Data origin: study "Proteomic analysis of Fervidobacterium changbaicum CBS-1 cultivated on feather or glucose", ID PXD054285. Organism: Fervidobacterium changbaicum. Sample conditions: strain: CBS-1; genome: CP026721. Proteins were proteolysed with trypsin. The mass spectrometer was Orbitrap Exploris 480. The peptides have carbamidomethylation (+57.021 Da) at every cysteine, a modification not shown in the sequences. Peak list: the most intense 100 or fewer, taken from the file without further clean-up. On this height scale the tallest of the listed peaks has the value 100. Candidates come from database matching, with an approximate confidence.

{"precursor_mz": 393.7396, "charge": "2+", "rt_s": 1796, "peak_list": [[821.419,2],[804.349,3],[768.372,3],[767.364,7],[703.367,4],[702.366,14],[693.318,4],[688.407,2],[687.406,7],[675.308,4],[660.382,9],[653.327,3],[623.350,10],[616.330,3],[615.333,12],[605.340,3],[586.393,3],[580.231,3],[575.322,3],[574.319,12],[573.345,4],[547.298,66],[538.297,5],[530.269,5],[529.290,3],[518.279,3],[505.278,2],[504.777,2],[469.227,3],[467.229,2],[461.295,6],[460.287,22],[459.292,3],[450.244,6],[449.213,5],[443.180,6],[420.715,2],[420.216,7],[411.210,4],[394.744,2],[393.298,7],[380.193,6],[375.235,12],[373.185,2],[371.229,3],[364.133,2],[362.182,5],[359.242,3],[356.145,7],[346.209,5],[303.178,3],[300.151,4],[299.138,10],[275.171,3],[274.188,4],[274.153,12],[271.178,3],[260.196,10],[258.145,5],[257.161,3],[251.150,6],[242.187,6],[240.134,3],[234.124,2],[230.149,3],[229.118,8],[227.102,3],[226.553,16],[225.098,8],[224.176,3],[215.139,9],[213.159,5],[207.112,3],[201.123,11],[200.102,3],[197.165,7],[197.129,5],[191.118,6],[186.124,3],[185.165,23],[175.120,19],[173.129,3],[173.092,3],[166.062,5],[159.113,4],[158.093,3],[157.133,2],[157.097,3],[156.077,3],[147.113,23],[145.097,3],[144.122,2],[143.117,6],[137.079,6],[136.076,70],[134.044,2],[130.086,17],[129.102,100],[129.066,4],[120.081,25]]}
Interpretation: VLDIAQK
ID confidence: 0.90
Precursor error: -0.1 ppm
Bonds covered: 6 of 6
Source protein: DUF5110 domain-containing protein (CBS1_06645, A0ABX5QSD9)
Protein positions: 195-201
Taxon: Fervidobacterium changbaicum
Neutral mass: 785.465 Da
Termini: one end was not made by the enzyme
Residues whose order the peaks leave open: none
Ions assigned: 129.102 -> y1-H2O | 130.086 -> y1-NH3 | 147.113 -> y1 | 185.165 -> a2 | 213.159 -> b2 | 230.149 -> y4++ | 257.161 -> y2-H2O | 258.145 -> y2-NH3 | 275.171 -> y2 | 346.209 -> y3 | 459.292 -> y4 | 574.319 -> y5 | 575.322 -> y5 M+1 | 687.406 -> y6 | 688.407 -> y6 M+1